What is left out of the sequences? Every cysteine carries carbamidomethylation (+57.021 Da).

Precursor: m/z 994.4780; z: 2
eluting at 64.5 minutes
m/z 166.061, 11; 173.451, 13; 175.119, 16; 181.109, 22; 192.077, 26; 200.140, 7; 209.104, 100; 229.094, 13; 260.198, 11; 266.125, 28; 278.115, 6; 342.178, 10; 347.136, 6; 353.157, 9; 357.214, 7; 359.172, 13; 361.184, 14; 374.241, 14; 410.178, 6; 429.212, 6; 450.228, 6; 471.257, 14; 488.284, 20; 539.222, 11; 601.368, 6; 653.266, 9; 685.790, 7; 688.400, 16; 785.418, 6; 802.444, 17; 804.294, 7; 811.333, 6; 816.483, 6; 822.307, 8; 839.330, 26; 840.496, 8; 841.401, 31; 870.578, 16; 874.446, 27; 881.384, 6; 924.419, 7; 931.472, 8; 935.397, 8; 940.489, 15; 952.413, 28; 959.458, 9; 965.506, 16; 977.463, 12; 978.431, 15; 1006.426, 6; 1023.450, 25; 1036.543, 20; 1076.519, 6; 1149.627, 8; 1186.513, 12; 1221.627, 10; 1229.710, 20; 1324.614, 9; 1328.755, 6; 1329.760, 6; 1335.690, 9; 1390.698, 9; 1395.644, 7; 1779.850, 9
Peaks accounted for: 209.104 b2, 952.413 b10, 266.125 b3, 839.330 b9, 1023.450 b11, 181.109 a2, 488.284 y4, 1036.543 y9, 802.444 y7, 965.506 y8, 688.400 y6, 471.257 y4-NH3, 374.241 y3, 229.094 internal-NN, 1186.513 b12, 260.198 y2, 539.222 b6, 342.178 internal-LNN, 653.266 b7, 353.157 b4, 1779.850 y17, 1335.690 y12, 822.307 b9-NH3, 1149.627 y10, 357.214 y3-NH3, 924.419 a10, 685.790 b14-NH3 2+, 410.178 b5, 429.212 internal-NSLN, 785.418 y7-NH3, 601.368 y5, 1006.426 b11-NH3, 811.333 a9, 278.115 internal-YN
Top candidate: AHGSGENGEIAYNSLNNIK
Assignment confidence: very strong, 99%
PTMs: none; Molecular formula: C83H130N26O31; Calculated mass: 1986.9395 Da; Error: +1.0 ppm; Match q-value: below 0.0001; Protein: DegT/DnrJ/EryC1/StrS aminotransferase family protein (degT, D5RFH1); Species: Fusobacterium nucleatum

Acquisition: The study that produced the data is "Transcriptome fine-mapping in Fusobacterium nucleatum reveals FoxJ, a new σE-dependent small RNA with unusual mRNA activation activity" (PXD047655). The sample is from Fusobacterium nucleatum subsp. nucleatum ATCC 23726. Experimental condition: strain: ATCC 23726; material: cells; genome: NZ_CP028109.1. Proteins were digested with trypsin. Instrument used: Orbitrap Fusion. Fragmentation used: HCD.